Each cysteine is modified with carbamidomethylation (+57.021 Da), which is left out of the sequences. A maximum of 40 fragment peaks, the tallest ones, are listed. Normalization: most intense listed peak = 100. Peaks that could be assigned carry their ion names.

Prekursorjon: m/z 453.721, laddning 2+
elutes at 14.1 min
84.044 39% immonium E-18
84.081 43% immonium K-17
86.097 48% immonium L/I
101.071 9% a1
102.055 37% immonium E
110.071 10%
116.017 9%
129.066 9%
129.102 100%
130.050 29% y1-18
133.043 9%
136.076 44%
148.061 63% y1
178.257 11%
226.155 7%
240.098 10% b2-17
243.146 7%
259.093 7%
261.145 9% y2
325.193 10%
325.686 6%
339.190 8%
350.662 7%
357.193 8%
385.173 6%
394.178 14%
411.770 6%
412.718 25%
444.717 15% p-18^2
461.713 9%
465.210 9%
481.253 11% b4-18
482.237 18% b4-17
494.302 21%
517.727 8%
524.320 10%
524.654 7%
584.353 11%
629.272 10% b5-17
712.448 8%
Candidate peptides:
* QQNKM(ox)LE	90%
Molecular formula: C36H63N11O14S | Monoisotopic mass: 905.4277 Da | Intensity explained: 47% | Cleavages seen: 2 of 6 | From protein: Keratin, type II cytoskeletal 8 (KRT8, P05787) | Taxon: Homo sapiens | Measured neutral mass: 905.427 Da

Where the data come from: Sample: Homo sapiens. Experimental condition: material: cell lysate affinity pull-down; extract: anti-HA pull-down. Digestion of the proteins employed Glu-C. The spectra come from Orbitrap Fusion Lumos, and fragmentation was by HCD.